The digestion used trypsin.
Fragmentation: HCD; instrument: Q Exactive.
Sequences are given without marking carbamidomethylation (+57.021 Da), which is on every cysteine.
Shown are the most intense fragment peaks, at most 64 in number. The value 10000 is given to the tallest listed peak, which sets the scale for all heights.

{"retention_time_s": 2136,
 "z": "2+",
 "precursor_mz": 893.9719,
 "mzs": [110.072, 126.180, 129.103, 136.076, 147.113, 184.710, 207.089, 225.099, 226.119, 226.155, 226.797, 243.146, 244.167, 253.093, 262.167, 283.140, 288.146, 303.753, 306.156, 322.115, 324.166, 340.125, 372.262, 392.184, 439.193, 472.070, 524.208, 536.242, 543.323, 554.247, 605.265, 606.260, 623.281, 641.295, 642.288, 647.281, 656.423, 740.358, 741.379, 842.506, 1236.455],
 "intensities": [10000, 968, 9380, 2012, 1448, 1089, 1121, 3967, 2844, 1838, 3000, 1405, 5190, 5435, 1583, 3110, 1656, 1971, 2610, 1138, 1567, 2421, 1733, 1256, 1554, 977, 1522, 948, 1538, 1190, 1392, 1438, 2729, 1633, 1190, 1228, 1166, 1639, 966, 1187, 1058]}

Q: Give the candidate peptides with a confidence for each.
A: VSHDTTVVYELGNKPK
Probability: 99%
Runners-up: nothing close

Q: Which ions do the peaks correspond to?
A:
y1 147.113
y2 244.167
y3 372.262
y5 543.323
b3 324.166
b4 439.193
b6 641.295
b7 740.358
y1-H2O 129.103
y2-H2O 226.155
b3-H2O 306.156
b6-H2O 623.281
int(SHD-H2O) 322.115
int(SHD) 340.125
int(VYE) 392.184
immonium H 110.072
immonium Y 136.076

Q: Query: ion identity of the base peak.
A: You are looking at immonium H at m/z 110.072, which corresponds to the immonium ion of histidine.

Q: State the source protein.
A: Apolipophorins (apolpp, Q9V496), residues 1021 to 1036; the same sequence is also encoded elsewhere (other genes: 1).